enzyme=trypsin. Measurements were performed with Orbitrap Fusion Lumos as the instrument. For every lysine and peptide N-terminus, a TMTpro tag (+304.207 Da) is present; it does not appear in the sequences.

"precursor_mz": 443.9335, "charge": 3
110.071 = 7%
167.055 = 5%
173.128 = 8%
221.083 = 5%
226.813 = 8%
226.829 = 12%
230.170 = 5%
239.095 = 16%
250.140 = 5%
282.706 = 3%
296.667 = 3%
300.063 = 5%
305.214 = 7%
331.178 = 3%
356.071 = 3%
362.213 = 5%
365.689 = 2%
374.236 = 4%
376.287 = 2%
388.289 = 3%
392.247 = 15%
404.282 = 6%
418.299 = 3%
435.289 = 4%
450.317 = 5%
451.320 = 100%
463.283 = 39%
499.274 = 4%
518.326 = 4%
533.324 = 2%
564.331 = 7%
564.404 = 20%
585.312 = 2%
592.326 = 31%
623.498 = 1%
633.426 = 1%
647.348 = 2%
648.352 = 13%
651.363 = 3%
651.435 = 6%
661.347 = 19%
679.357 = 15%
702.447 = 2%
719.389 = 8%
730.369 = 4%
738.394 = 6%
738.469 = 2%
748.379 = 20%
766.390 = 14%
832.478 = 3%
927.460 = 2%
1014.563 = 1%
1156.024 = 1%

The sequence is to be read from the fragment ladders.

Precursor m/z = 443.9335, charge = 3+, neutral mass = 1328.779 Da.

The y-ion series, read from the C-terminus, with a start of 19.018 (water plus a proton):
y1 451.320: +432.302 = K(+304.21)
y2 564.404: +113.084 = L/I
y3 651.435: +87.031 = S
y4 738.469: +87.034 = S
Final y -> MH+: 591.32 = tentatively T + W, after taking off the terminal +304.21, order unknown

Starting from a proton (1.007), the b series reads from the N-terminus:
b1 392.247: +391.240 = S with the terminal +304.21
b2 463.283: +71.036 = A
b3 592.326: +129.043 = E
b4 679.357: +87.031 = S
b5 766.390: +87.033 = S
From the last b ion to the whole peptide (MH+, less water): 545.39 = tentatively K(+304.21) + L/I, order unknown

The peptide that matches is SAESSLK, with a calculated mass of 1328.780 Da. The masses do not tell L from I, so that choice is not read from the ladders.

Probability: 0.95
Marked peaks: y2++ = 282.706; whole tag = 305.214; b1 = 392.247; a2 = 435.289; y1 = 451.320; b2 = 463.283; a3 = 564.331; y2 = 564.404; b3 = 592.326; y3-H2O = 633.426; a4 = 651.363; y3 = 651.435; b4-H2O = 661.347; b4 = 679.357; a5 = 738.394; y4 = 738.469; b5-H2O = 748.379; b5 = 766.390